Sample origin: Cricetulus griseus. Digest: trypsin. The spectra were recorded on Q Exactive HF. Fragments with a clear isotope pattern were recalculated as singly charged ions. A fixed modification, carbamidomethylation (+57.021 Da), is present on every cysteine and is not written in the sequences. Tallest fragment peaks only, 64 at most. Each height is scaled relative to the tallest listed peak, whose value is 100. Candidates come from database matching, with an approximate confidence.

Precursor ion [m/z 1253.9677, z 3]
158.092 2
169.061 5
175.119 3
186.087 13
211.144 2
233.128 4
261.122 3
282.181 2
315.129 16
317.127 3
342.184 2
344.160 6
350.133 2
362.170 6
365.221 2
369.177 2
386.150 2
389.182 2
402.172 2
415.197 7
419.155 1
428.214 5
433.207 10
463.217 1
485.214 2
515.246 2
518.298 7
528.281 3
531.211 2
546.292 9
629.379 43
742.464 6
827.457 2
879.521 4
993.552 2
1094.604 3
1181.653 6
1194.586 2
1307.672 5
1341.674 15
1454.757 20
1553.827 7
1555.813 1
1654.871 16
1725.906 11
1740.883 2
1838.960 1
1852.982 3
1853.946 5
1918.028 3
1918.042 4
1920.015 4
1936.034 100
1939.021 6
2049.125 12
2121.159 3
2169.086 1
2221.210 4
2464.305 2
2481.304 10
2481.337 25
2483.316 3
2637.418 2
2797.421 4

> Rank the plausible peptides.
NAEISFDSVCGVPYTALPLATVICSTNHIPMLIR (firm)

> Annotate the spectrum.
175.119 (y1+); 629.379 (y5+); 742.464 (y6+); 879.521 (y7+); 993.552 (y8+); 1094.604 (y9+); 1181.653 (y10+); 1341.674 (y11+); 1454.757 (y12+); 1553.827 (y13+); 1654.871 (y14+); 1725.906 (y15+); 1936.034 (y17+); 2049.125 (y18+); 2221.210 (y20+); 2481.337 (y22+); 2637.418 (y24+); 2797.421 (y25+); 186.087 (b2+); 315.129 (b3+); 428.214 (b4+); 515.246 (b5+); 1918.042 (y17-H2O+); 2464.305 (y22-NH3+); 169.061 (b2-NH3+); 158.092 (a2+); 211.144 (int LP); 233.128 (int PY-CO); 261.122 (int PY); 282.181 (int ALP); 317.127 (int VCG); 342.184 (int IPM); 344.160 (int PYT-H2O); 350.133 (int SFD); 362.170 (int PYT); 433.207 (int PYTA); 463.217 (int ISFD); 546.292 (int PYTAL)

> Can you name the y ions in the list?
y1, y5, y6, y7, y8, y9, y10, y11, y12, y13, y14, y15, y17, y18, y20, y22, y24 and y25.